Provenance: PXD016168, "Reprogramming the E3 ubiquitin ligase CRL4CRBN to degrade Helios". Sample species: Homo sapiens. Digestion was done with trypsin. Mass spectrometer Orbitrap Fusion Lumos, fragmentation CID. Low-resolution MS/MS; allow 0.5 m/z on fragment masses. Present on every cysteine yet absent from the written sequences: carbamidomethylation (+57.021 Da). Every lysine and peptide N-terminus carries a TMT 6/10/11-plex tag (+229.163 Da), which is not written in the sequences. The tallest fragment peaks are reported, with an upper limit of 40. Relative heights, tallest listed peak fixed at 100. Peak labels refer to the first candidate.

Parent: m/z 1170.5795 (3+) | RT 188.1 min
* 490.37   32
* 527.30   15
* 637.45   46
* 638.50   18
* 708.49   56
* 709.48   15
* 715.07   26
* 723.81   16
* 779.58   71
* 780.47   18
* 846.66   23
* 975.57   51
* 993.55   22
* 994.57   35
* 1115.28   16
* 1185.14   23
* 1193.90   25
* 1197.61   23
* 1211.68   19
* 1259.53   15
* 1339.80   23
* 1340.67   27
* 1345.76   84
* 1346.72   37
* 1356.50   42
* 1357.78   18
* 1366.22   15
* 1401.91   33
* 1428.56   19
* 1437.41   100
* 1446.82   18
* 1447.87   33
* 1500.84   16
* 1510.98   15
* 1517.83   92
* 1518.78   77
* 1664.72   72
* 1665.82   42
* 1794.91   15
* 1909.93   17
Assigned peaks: y2 = 490.37, y3 = 637.45, y3 M+1 = 638.50, y4 = 708.49, y4 M+1 = 709.48, y5 = 779.58, y5 M+1 = 780.47, b6 = 846.66, b7 = 975.57, y7 = 993.55, b19²⁺ = 1193.90, y9 = 1211.68, y10 = 1339.80, b10 = 1345.76, b10 M+1 = 1346.72, b22²⁺ = 1366.22, b23²⁺ = 1401.91, b24²⁺ = 1437.41, b11 = 1446.82, b12-NH3 = 1500.84, b25²⁺ = 1510.98, b12 = 1517.83, b12 M+1 = 1518.78
Best candidate: VGTDMLEEQITAFEDYVQSMDVAAFNK [near certain]
PTMs: only the fixed ones
Mass error: +0.5 ppm
Backbone bonds with an ion: 13 of 26
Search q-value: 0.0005
Source protein: Elongation factor 1-beta (EEF1B2, P24534)
Taxon: Homo sapiens
Measured neutral mass: 3508.717 Da